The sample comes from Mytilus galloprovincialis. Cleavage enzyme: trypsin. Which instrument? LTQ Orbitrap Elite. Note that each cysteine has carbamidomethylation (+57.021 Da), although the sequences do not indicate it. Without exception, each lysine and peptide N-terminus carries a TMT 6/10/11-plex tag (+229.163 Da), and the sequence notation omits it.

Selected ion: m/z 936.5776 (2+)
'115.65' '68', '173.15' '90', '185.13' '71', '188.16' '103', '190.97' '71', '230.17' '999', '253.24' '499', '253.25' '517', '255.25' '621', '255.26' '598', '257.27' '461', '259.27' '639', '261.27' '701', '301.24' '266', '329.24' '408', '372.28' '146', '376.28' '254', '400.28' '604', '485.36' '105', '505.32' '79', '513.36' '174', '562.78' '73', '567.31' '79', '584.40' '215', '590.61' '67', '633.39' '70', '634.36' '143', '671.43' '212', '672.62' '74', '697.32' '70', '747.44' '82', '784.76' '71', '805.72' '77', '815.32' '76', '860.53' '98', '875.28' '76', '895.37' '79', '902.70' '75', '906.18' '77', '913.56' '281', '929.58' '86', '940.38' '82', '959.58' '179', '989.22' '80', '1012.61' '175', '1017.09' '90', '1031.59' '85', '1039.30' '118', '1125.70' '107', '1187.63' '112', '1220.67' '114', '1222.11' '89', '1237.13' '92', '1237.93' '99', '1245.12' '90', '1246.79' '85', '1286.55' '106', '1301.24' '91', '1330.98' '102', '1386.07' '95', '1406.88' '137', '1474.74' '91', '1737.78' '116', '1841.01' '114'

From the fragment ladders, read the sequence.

The 2+ precursor ion, m/z 936.5776, has neutral mass 1871.141 Da.

The y-ion series, read from the C-terminus, with a start of 19.018 (water plus a proton):
y1 376.28: +357.26 = K(+229.16)
y2 505.32: +129.04 = E
y3 634.36: +129.04 = E
y4 747.44: +113.08 = L/I
y5 860.53: +113.09 = L/I
Interval from the last y ion to the full peptide (MH+): 1011.62 = a gap, not read here

The b-ion series, read from the N-terminus, with a start of 1.007 (one proton):
b1 329.24: +328.23 = V with the terminal +229.16
b2 400.28: +71.04 = A
b3 513.36: +113.08 = L/I
b4 584.40: +71.04 = A
b5 671.43: +87.03 = S
b7 913.56: +242.13 = possibly E + L/I (order not shown)
b8 1012.61: +99.05 = V

The steps fix VALAS<gap 242.13>VLLEEK, where a mass stands for residues that they leave open. Mass does not tell L from I, so L stands for either.

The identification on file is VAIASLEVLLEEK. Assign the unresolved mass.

242.13: LE, 242.127 by calculation
Its calculated mass is 1871.139 Da, and the precursor gives 1871.141.

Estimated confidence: 99%
Identified fragments:
y(1)	376.28
y(2)	505.32
y(3)	634.36
y(4)	747.44
y(5)	860.53
b(1)	329.24
b(2)	400.28
b(3)	513.36
b(4)	584.40
b(5)	671.43
b(7)	913.56
b(8)	1012.61
a(1)	301.24
a(2)	372.28
a(3)	485.36
cleaved tag	230.17